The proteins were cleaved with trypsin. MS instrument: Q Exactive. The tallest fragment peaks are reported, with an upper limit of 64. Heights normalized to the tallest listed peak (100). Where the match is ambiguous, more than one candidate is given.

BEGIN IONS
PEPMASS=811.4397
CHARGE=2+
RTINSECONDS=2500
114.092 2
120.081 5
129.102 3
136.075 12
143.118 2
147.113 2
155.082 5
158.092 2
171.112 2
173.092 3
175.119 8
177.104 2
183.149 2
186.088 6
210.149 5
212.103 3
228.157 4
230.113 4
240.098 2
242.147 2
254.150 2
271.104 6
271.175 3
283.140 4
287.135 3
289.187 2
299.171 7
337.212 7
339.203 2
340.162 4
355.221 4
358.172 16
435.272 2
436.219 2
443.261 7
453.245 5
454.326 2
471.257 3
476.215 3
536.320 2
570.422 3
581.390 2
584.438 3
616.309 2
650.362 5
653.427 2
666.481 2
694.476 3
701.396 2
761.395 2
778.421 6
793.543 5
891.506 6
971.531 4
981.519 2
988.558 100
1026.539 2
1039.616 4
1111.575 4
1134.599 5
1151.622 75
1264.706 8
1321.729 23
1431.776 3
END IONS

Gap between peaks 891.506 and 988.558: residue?
Between the peaks lies a gap of 97.052, matching proline (P), for which the residue mass is 97.053.

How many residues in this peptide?
Peptide length = 14 residues.

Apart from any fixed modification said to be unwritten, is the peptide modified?
No, none to report.

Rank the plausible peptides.
ATQGIYPLQNTFIR
How sure: very strong

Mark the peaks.
Imm-F = 120.081, Imm-Y = 136.075, int. GI-CO = 143.118, b2-H2O = 155.082, y1-NH3 = 158.092, int. GI = 171.112, b2 = 173.092, y1 = 175.119, int. QG = 186.088, int. TQ-H2O = 212.103, int. TQ = 230.113, y2-NH3 = 271.175, b3-H2O = 283.140, int. TQG = 287.135, int. QGI = 299.171, int. PLQ = 339.203, b4-H2O = 340.162, b4 = 358.172, y3 = 435.272, a5 = 443.261, b5-H2O = 453.245, b5 = 471.257, y4 = 536.320, b6-H2O = 616.309, y5 = 650.362, y6-NH3 = 761.395, y6 = 778.421, y7 = 891.506, y8-NH3 = 971.531, y8 = 988.558, y9-NH3 = 1134.599, y9 = 1151.622, y10 = 1264.706, y11 = 1321.729, y12-H2O = 1431.776

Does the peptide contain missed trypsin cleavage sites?
There are none.

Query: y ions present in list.
y1, y3, y4, y5, y6, y7, y8, y9, y10 and y11.

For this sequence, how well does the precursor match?
+1.5 ppm, based on a calculated m/z of 811.4385.

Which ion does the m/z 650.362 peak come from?
m/z 650.362 represents y5, namely the last 5 residues (NTFIR), charge 1+.